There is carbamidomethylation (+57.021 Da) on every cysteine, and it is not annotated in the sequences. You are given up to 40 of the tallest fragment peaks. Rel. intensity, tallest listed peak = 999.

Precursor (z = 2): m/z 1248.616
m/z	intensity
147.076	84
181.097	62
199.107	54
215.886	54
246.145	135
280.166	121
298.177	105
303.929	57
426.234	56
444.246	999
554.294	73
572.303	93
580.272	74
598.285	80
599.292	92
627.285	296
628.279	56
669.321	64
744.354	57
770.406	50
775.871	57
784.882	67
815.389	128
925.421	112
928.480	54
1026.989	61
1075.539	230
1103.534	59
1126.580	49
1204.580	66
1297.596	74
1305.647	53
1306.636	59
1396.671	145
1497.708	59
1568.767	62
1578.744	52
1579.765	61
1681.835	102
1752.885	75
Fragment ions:
  147.076 y1 +Q
  246.145 y2 +V
  444.246 y4 +PT
  572.303 y5 +Q
  744.354 y7 +GD
  815.389 y8 +A
  928.480 y9 +L
  627.285 b6
  925.421 b9 +PNS
  1297.596 b12 +PFQ
  1396.671 b13 +V
  1497.708 b14 +T
  1568.767 b15 +A
  784.882 b15++
  1681.835 b16 +L
  1752.885 b17 +A
  1026.989 b20++ +GDQ
  1075.539 b21++ +P
  426.234 y4-H2O
  554.294 y5-H2O
  669.321 y6-H2O
  775.871 b15-H2O++
  599.292 a6
  181.097 internal PT-H2O
  199.107 internal PT
  280.166 internal PTV-H2O
  298.177 internal PTV
Top candidate: FGGEHVPNSPFQVTALAGDQPTVQ (99%)
Mods: none | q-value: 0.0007 | Protein match: Filamin-A (Flna, Q8BTM8) | Stretches of unproven order: F1-V6, P7-S9, P10-Q12, G18-D19

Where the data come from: Sample organism: Mus musculus. Experimental condition: genotype: wild type; health: healthy. Proteins were proteolysed with trypsin. Instrument = Q Exactive HF-X; fragmentation = HCD.